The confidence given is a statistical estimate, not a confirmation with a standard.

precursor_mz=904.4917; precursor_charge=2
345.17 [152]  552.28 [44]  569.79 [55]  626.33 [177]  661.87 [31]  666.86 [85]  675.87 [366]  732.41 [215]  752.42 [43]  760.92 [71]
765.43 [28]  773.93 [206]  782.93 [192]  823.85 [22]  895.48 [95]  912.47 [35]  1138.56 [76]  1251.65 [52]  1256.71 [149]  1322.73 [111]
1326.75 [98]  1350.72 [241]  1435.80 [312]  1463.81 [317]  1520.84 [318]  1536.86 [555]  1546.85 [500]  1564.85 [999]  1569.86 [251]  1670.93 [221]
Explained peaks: 345.17 (y3 +TPQ) | 1256.71 (y11) | 1569.86 (y14 +EAL) | 1670.93 (y15 +T) | 552.28 (b5) | 912.47 (b8 +FGR) | 1138.56 (b10 +PE) | 569.79 (b10^2) | 1251.65 (b11 +I) | 626.33 (b11^2) | 1350.72 (b12 +V) | 675.87 (b12^2) | 1463.81 (b13 +I) | 732.41 (b13^2) | 1564.85 (b14 +T) | 782.93 (b14^2) | 666.86 (b12-H2O^2) | 1546.85 (b14-H2O) | 773.93 (b14-H2O^2) | 1322.73 (a12) | 1435.80 (a13) | 1536.86 (a14) | 895.48 (precursor-H2O^2)
Possible identities:
- HTEALFGRPEIVITPQ: 99%
Modified residues: none; Chemical formula: C82H130N22O24; Precursor error: +3.3 ppm; Matched intensity: 90%; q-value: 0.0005; Peptide ends: one end was not made by the enzyme; Residues whose order the peaks leave open: E3-L5, F6-R8, P9-E10, P15-Q16

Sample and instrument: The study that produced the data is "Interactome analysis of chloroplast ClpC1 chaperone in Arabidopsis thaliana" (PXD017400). Sample organism: Arabidopsis thaliana. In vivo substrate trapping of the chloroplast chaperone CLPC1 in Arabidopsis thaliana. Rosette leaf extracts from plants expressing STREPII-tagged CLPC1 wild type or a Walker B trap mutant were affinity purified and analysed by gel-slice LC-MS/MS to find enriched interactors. Sample details: material: rosette leaf, StrepTactin affinity eluate. Protein digestion was performed with trypsin. Instrument = Q Exactive.